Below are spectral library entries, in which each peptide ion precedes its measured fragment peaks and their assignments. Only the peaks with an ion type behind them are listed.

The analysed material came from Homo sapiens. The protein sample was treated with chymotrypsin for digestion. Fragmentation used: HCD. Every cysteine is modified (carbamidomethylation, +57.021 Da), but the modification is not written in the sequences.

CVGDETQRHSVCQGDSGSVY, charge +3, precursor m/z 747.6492
[182.0816, 567] <y1>
[230.1141, 66] <int TQ>
[232.1120, 208] <a2>
[260.1069, 91] <b2>
[281.1503, 108] <y2>
[331.1622, 144] <int SGSV>
[648.2655, 77] <y12 2+>
[779.3301, 127] <b13 2+>
[807.8401, 84] <b14 2+>
[856.8458, 63] <b15-NH3 2+>
[865.3566, 280] <b15 2+>
[899.8670, 45] <b16-H2O 2+>
[908.8729, 92] <b16 2+>
[928.8768, 99] <b17-NH3 2+>
[937.3831, 249] <b17 2+>
[971.8937, 999] <b18-H2O 2+>
[980.8991, 534] <b18 2+>
[991.4208, 53] <y18 2+>
[1021.4281, 180] <b19-H2O 2+>
[1030.4336, 122] <b19 2+>
[1269.5663, 99] <b11>
Probability: 99%